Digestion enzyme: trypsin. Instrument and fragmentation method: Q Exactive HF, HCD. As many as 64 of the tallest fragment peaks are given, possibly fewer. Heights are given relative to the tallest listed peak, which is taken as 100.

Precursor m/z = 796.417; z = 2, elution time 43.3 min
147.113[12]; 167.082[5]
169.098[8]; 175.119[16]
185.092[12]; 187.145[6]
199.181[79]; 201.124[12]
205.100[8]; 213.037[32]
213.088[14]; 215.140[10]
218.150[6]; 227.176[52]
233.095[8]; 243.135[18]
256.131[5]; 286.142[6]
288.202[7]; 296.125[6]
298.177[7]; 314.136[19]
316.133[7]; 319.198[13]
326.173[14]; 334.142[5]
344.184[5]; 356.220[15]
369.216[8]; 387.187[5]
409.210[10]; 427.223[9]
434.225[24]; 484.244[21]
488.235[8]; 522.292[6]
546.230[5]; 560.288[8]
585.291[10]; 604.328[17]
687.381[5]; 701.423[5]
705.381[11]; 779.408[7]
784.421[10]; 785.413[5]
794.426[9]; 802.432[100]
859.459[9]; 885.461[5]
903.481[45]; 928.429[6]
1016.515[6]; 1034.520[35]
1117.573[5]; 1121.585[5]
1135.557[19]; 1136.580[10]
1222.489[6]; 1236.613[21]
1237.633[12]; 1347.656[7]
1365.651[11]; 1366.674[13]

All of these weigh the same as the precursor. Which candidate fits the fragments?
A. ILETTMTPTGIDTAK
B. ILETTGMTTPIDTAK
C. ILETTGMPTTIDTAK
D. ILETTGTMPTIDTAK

The answer is A, ILETTMTPTGIDTAK. Number of matched b and y ions: 14 for A, 10 for B, 10 for C and 10 for D.

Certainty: 0.99
Fragment assignments:
ion	m/z
y1	147.113
a2	199.181
y2-NH3	201.124
internal-TM-CO	205.100
internal-LE-CO	215.140
y2	218.150
b2	227.176
internal-TM	233.095
internal-LE	243.135
internal-PTG	256.131
internal-GID	286.142
internal-TTM-H2O	316.133
y3	319.198
internal-TTM	334.142
y7-H2O 2+	344.184
b3	356.220
internal-PTGI	369.216
internal-TGID	387.187
y4	434.225
internal-PTGID	484.244
internal-PTGIDT	585.291
y6	604.328
y7	705.381
y8-H2O	784.421
y8-NH3	785.413
y8	802.432
y9-H2O	885.461
y9	903.481
y10-H2O	1016.515
y10	1034.520
y11	1135.557
y12	1236.613
y13-H2O	1347.656
y13	1365.651